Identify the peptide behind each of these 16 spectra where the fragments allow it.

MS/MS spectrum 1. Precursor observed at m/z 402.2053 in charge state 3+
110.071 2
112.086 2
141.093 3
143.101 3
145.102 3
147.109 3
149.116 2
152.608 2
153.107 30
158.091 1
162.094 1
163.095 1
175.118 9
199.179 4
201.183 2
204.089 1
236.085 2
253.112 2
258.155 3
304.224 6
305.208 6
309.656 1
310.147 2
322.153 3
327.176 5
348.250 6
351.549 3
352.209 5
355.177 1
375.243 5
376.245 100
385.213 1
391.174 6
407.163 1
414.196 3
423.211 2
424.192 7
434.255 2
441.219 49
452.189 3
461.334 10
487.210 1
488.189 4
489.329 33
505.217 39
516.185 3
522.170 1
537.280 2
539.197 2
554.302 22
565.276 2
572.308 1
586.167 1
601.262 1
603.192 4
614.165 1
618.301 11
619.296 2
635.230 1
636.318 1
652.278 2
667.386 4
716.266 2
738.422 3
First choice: [iTRAQ8plex]-ALLS[Phospho]NM[Oxidation]R
Conf.: 0.65
Close rivals: n/a
Precursor neutral mass: 1203.594 Da
Fragment ions: 175.118 -> y1+ +R; 322.153 -> y2+ +M[Oxidation]; 603.192 -> y4+ +S[Phospho]N; 716.266 -> y5+ +L; 376.245 -> b1+ +[iTRAQ8plex]-A; 489.329 -> b2+ +L; 158.091 -> y1-NH3+; 258.155 -> y2-CH4SO+; 505.217 -> y4-H3PO4+; 539.197 -> y4-CH4SO+; 586.167 -> y4-NH3+; 253.112 -> y4-H3PO4++; 618.301 -> y5-H3PO4+; 652.278 -> y5-CH4SO+; 309.656 -> y5-H3PO4++; 348.250 -> a1+; 461.334 -> a2+; 112.086 -> immonium R-NH3; 305.208 -> intact tag

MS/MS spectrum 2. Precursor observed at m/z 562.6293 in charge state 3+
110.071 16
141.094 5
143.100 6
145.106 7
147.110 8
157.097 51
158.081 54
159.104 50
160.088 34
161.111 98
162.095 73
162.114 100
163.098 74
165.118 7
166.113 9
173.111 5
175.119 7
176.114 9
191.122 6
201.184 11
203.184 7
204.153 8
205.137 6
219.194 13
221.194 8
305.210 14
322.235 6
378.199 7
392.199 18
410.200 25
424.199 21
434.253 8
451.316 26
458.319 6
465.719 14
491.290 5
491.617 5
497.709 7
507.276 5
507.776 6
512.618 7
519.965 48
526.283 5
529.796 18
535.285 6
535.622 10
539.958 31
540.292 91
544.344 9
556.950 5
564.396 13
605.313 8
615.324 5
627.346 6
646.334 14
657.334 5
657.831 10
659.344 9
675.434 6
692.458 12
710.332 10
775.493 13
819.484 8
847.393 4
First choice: [iTRAQ8plex]-EM[Oxidation]EHM[Oxidation]QLK[iTRAQ8plex]
Conf.: 0.75
Close rivals: n/a
Precursor neutral mass: 1684.866 Da
Fragment ions: 451.316 -> y1+ +K[iTRAQ8plex]; 564.396 -> y2+ +L; 692.458 -> y3+ +Q; 434.253 -> b1+ +[iTRAQ8plex]-E; 710.332 -> b3+ +M[Oxidation]E; 847.393 -> b4+ +H; 424.199 -> b4++; 497.709 -> b5++ +M[Oxidation]; 675.434 -> y3-NH3+; 775.493 -> y4-CH4SO+; 646.334 -> b3-CH4SO+; 556.950 -> prec-NH3+++; 110.071 -> immonium H; 305.210 -> intact tag

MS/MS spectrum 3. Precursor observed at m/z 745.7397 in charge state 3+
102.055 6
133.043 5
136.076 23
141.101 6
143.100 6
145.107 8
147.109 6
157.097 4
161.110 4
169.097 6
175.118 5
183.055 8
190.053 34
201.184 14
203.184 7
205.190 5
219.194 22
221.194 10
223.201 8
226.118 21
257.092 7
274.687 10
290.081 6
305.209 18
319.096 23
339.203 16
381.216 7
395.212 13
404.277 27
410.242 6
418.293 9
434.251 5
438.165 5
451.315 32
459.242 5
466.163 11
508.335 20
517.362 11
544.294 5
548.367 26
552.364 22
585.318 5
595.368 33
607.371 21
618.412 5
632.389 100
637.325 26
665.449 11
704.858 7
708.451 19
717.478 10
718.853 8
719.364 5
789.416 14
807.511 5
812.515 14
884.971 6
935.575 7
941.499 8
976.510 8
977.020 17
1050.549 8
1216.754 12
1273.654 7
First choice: [Acetyl]-M[Oxidation]EFSQPQIPAIGAVISGK[iTRAQ8plex]
Conf.: 0.98
Close rivals: n/a
Elemental formula: C93[13C]7H163N24[15N]O30S
Precursor neutral mass: 2234.197 Da
Fragment ions: 451.315 -> y1+ +K[iTRAQ8plex]; 508.335 -> y2+ +G; 595.368 -> y3+ +S; 708.451 -> y4+ +I; 807.511 -> y5+ +V; 935.575 -> y7+ +GA; 1216.754 -> y10+ +PAI; 190.053 -> b1+ +[Acetyl]-M[Oxidation]; 319.096 -> b2+ +E; 466.163 -> b3+ +F; 438.165 -> a3+; 339.203 -> int(PQI); 102.055 -> immonium E; 305.209 -> intact tag

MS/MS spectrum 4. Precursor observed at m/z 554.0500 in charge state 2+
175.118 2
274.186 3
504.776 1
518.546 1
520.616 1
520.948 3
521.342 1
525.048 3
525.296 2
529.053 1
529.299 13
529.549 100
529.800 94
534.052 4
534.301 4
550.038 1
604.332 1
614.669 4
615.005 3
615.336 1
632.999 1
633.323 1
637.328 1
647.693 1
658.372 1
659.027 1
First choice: unknown
Precursor neutral mass: 1106.085 Da

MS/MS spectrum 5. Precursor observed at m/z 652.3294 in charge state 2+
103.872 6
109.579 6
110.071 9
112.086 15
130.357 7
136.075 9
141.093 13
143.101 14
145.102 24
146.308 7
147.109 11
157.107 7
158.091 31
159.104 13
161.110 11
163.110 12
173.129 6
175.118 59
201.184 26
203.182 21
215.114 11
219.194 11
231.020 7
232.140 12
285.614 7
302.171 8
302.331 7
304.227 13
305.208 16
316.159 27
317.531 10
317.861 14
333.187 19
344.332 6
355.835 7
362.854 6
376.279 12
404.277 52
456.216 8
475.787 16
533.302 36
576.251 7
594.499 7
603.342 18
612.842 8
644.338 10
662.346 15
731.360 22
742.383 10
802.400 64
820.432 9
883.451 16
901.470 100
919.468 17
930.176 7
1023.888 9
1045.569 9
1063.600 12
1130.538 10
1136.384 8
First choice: [iTRAQ8plex]-VAS[Phospho]ESITGR
Conf.: 0.95
Close rivals: n/a
Elemental formula: C44[13C]7H91N15[15N]O21P
Precursor neutral mass: 1302.644 Da
Fragment ions: 175.118 -> y1+ +R; 232.140 -> y2+ +G; 333.187 -> y3+ +T; 533.302 -> y5+ +SI; 662.346 -> y6+ +E; 404.277 -> b1+ +[iTRAQ8plex]-V; 157.107 -> y1-H2O+; 158.091 -> y1-NH3+; 215.114 -> y2-NH3+; 316.159 -> y3-NH3+; 644.338 -> y6-H2O+; 731.360 -> y7-H3PO4+; 802.400 -> y8-H3PO4+; 603.342 -> prec-H3PO4++; 302.171 -> int(SIT); 112.086 -> immonium R-NH3

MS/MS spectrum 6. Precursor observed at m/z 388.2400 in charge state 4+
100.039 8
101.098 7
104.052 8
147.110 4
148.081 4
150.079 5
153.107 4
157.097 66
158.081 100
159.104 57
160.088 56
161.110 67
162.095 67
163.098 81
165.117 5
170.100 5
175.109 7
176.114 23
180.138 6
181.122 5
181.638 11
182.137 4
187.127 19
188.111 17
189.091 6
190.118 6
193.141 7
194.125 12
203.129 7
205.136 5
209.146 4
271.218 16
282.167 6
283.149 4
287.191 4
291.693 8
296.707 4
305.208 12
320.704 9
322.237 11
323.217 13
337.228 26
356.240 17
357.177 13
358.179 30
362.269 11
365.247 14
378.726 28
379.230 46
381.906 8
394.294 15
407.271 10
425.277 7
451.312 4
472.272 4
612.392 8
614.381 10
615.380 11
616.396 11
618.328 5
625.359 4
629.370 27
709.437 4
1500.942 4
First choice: no peptide assigned
Precursor neutral mass: 1548.931 Da

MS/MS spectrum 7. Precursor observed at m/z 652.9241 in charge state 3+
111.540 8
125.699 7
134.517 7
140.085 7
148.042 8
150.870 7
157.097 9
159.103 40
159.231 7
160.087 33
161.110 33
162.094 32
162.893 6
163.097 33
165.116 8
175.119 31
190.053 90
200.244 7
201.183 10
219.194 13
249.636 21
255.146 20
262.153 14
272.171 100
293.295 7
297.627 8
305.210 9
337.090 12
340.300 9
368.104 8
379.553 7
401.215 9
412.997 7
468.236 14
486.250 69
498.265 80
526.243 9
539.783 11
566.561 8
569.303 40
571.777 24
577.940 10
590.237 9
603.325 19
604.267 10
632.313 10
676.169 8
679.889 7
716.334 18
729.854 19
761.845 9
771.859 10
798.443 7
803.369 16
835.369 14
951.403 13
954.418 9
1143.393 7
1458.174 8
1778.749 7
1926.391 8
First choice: none found
Precursor neutral mass: 1955.750 Da

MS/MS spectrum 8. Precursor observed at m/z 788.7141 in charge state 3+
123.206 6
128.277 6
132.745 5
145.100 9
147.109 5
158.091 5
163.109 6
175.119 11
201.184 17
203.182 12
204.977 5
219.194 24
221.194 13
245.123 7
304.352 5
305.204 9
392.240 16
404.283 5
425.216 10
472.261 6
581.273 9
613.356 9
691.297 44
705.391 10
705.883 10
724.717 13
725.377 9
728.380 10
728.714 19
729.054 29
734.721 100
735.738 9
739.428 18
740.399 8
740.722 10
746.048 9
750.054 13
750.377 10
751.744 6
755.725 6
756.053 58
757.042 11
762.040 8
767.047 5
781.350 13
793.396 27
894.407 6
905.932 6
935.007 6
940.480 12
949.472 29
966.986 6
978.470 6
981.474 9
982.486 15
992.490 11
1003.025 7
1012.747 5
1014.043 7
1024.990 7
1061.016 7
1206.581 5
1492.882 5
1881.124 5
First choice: [iTRAQ8plex]-SANTDK[iTRAQ8plex]M[Oxidation]LAES[Phospho]SYSR
Conf.: 0.55
Close rivals: [iTRAQ8plex]-SANTDK[iTRAQ8plex]M[Oxidation]LAESS[Phospho]YSR (confidence 0.40)
Positional isomers that this scan does not fully resolve.
Precursor neutral mass: 2363.120 Da
Fragment ions (best match): 175.119 -> y1+ +R; 425.216 -> y3+ +YS; 894.407 -> y12++; 392.240 -> b1+ +[iTRAQ8plex]-S; 793.396 -> b5+; 613.356 -> b6++ +K[iTRAQ8plex]; 158.091 -> y1-NH3+; 245.123 -> y2-NH3+; 581.273 -> y5-H3PO4+; 781.350 -> y7-H3PO4+; 1003.025 -> b13-H3PO4++; 756.053 -> prec-H3PO4+++

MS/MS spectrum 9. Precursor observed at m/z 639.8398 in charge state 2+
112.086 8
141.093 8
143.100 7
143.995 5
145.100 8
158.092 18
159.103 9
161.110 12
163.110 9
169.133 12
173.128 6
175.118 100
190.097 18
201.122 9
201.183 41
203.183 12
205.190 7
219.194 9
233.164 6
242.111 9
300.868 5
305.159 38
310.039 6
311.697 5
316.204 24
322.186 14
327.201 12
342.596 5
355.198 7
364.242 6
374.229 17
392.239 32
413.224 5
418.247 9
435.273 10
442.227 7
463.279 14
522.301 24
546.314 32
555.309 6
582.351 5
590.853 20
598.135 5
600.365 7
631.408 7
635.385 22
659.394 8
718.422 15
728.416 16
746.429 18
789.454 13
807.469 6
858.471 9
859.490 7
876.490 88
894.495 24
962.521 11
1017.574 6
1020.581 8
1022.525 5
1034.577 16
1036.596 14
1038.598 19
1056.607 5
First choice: [iTRAQ8plex]-SAT[Phospho]ISLFR
Conf.: 0.98
Close rivals: n/a
Elemental formula: C47[13C]7H92N14[15N]O18P
Precursor neutral mass: 1277.665 Da
Fragment ions: 175.118 -> y1+ +R; 322.186 -> y2+ +F; 435.273 -> y3+ +L; 522.301 -> y4+ +S; 635.385 -> y5+ +I; 392.239 -> b1+ +[iTRAQ8plex]-S; 463.279 -> b2+ +A; 158.092 -> y1-NH3+; 305.159 -> y2-NH3+; 418.247 -> y3-NH3+; 718.422 -> y6-H3PO4+; 789.454 -> y7-H3PO4+; 546.314 -> b3-H3PO4+; 659.394 -> b4-H3PO4+; 746.429 -> b5-H3PO4+; 590.853 -> prec-H3PO4++; 173.128 -> int(IS-CO); 201.122 -> int(IS); 112.086 -> immonium R-NH3

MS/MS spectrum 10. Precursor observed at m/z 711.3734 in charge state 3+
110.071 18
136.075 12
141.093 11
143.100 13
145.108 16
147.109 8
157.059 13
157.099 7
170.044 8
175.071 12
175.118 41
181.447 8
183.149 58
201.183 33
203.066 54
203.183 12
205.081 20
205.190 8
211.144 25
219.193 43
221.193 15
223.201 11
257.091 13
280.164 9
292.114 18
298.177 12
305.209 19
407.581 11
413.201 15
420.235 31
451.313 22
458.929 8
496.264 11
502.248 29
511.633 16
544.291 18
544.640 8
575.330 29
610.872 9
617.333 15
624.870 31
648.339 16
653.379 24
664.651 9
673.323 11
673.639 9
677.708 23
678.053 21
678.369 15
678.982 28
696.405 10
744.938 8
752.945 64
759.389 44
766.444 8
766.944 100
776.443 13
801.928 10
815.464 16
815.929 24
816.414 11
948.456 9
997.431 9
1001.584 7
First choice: [iTRAQ8plex]-DIDK[iTRAQ8plex]S[Phospho]VGNLPISDA
Conf.: 0.99
Close rivals: n/a
Elemental formula: C75[13C]14H151N22[15N]2O33P
Precursor neutral mass: 2131.098 Da
Fragment ions: 205.081 -> y2+ +DA; 292.114 -> y3+ +S; 502.248 -> y5+ +PI; 420.235 -> b1+ +[iTRAQ8plex]-D; 648.339 -> b3+ +ID; 759.389 -> b8++; 815.929 -> b9++ +L; 575.330 -> b5-H3PO4++; 624.870 -> b6-H3PO4++; 653.379 -> b7-H3PO4++; 766.944 -> b9-H3PO4++; 815.464 -> b10-H3PO4++; 413.201 -> int(PISD); 305.209 -> intact tag

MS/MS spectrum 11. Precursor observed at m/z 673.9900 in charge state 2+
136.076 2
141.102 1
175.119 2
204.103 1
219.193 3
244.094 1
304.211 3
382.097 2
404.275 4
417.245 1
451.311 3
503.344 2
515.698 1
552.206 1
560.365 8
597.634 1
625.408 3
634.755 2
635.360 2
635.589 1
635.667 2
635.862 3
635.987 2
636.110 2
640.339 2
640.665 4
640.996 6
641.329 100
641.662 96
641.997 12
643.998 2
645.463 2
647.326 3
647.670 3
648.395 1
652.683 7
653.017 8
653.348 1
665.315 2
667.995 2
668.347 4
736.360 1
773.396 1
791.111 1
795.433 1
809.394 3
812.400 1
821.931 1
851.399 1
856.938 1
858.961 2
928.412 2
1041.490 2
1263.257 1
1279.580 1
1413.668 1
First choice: no reliable match
Precursor neutral mass: 1345.965 Da

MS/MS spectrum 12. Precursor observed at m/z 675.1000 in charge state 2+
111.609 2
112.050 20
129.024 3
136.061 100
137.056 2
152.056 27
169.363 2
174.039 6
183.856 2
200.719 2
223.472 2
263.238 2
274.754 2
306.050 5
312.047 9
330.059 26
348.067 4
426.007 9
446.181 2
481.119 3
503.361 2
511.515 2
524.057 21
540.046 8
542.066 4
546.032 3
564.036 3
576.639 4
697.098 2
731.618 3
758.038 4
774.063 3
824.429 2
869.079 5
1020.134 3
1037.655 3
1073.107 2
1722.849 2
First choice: no peptide assigned
Precursor neutral mass: 1348.185 Da

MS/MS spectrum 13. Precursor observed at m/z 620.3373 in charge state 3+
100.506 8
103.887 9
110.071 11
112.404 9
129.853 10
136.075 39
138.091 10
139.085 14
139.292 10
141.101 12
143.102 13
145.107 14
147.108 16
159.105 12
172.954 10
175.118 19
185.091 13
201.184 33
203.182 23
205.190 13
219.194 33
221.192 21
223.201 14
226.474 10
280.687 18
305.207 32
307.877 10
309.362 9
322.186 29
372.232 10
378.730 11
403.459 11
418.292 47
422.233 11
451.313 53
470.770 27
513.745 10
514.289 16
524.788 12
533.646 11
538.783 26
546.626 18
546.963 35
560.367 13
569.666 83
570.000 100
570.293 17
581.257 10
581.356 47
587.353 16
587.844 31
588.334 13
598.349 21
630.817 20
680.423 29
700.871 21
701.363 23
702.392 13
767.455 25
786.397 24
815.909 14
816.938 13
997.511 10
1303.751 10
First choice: not identified
Precursor neutral mass: 1857.990 Da

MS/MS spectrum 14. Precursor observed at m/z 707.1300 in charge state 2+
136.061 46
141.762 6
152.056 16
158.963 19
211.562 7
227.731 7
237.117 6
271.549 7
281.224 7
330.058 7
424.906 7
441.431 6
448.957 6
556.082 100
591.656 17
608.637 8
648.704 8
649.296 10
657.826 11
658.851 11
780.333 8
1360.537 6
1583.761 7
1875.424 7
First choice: not identified
Precursor neutral mass: 1412.245 Da

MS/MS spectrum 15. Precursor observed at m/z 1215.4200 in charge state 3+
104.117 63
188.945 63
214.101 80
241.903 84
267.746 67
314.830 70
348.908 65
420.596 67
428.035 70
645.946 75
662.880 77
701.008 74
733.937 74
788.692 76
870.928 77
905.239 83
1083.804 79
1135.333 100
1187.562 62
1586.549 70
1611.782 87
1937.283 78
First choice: no confident match
Precursor neutral mass: 3643.238 Da

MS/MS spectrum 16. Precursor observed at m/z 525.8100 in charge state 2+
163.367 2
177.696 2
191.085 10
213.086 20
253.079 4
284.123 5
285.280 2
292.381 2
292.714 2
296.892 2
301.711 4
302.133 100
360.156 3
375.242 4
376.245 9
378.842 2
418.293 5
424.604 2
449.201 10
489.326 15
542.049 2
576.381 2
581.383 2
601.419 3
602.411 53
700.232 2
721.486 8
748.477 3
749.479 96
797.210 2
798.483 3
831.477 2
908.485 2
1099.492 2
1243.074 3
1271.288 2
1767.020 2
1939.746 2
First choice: [iTRAQ8plex]-AILFPDA
Conf.: 0.65
Close rivals: n/a
Precursor neutral mass: 1049.605 Da
Fragment ions: 302.133 -> y3+ +PDA; 449.201 -> y4+ +F; 376.245 -> b1+ +[iTRAQ8plex]-A; 489.326 -> b2+ +I; 602.411 -> b3+ +L; 749.479 -> b4+ +F; 284.123 -> y3-H2O+; 721.486 -> a4+; 213.086 -> int(PD)

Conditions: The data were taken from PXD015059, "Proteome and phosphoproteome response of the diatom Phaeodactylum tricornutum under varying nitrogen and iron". Derived from Phaeodactylum tricornutum. The diatom Phaeodactylum tricornutum was grown under varying iron levels over a diel cycle, or under short-term nitrogen changes with different nitrogen sources. The proteome and phosphoproteome were profiled with iTRAQ labelling to find phosphorylation changes tied to nutrient status. Digest: trypsin. The mass spectrometer was LTQ Orbitrap Velos.